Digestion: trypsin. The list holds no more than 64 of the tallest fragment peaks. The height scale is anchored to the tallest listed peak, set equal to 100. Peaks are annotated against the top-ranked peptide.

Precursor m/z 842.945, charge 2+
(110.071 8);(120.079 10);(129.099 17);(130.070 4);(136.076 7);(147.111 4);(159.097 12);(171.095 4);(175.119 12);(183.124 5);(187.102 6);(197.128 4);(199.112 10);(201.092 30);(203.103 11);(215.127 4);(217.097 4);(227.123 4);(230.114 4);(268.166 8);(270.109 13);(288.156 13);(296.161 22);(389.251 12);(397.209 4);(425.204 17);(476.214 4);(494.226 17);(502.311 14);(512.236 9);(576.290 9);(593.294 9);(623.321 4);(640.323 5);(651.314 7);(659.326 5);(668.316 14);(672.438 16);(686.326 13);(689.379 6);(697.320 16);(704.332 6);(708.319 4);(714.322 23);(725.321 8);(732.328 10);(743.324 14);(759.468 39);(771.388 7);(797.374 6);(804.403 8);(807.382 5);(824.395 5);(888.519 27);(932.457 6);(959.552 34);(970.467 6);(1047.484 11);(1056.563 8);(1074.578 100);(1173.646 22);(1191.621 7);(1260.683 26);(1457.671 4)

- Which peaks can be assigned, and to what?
    175.119 y1 +R
  389.251 y3 +TL
  672.438 y6 +GLL
  759.468 y7 +S
  888.519 y8 +E
  959.552 y9 +A
  1074.578 y10 +D
  1173.646 y11 +V
  1260.683 y12 +S
  296.161 b3 +[-17.0265]-QLA
  425.204 b4 +E
  512.236 b5 +S
  797.374 b8 +VDA
  1056.563 y10-H2O
  494.226 b5-H2O
  593.294 b6-H2O
  708.319 b7-H2O
  197.128 a2
  268.166 a3
  397.209 a4

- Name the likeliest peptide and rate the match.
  {"[-17.0265]-QLAESVDAESGLLTLR": 0.99}

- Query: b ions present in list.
  b3, b4, b5 and b8.

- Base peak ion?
  m/z 1074.578 represents y10, namely the last 10 residues (DAESGLLTLR), charge 1+.

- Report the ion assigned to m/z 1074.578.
  At m/z 1074.578: y10, corresponding to the last 10 residues (DAESGLLTLR), charge 1+.

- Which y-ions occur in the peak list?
  y1, y3, y6, y7, y8, y9, y10, y11 and y12.